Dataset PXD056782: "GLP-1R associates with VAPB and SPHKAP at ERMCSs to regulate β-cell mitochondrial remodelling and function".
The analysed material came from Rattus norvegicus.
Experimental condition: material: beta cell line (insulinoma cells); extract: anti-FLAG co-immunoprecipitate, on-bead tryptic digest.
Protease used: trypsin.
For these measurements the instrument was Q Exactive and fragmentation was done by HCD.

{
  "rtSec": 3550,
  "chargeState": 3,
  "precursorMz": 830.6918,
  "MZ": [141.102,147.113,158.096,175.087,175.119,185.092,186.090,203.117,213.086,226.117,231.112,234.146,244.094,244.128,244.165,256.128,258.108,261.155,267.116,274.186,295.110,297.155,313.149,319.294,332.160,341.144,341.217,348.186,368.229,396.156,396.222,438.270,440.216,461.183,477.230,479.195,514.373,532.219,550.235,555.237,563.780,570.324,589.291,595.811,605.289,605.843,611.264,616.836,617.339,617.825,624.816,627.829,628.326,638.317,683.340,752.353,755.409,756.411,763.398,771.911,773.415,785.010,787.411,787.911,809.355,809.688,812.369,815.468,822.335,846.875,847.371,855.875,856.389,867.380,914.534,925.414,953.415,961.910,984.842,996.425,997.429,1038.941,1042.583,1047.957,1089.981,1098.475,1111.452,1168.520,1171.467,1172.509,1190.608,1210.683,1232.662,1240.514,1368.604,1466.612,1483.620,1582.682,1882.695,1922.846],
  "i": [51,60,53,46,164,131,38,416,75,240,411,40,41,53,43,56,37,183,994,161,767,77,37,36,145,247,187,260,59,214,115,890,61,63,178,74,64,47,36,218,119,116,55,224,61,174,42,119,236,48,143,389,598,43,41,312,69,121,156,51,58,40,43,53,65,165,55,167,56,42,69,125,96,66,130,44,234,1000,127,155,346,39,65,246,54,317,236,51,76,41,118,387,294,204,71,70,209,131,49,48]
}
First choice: M(ox)FTTAPENVDKEDEDFQESNK (99%)
Theoretical neutral mass: 2489.0540 Da | Error: -0.2 ppm | Bond coverage: 17 of 20 | Source protein: Ceruloplasmin (Cp, P13635) | Order not shown by the fragments: M1-F2, P6-N8
Assignments: y16 2+ 961.91; a2 267.12; b2 295.11; b2-CH4SO 231.11; y17 2+ 997.43; y19 2+ 1098.48; y6 752.35; y3 348.19; internal PEN 341.14; y18 2+ 1047.96; y9 1111.45; y16-NH3 2+ 953.42; internal PENVD 555.24; b3 396.16; y12 1483.62; y10 1240.51; y2 261.16; y4 477.23; prec-CH4SO 3+ isotope 809.69; y8 996.43; b3-CH4SO 332.16; y13 1582.68; b4-H2O 479.20; y11 1368.60; y12-NH3 1466.61; y7 867.38; prec-CH4SO 3+ 809.36; y5 605.29; internal PENV 440.22; y1 147.11; y19-NH3 2+ 1089.98; y2-NH3 244.13; y16 1922.85; internal EN 244.09; y18-H2O 2+ 1038.94; internal QE 258.11; b5-H2O 550.24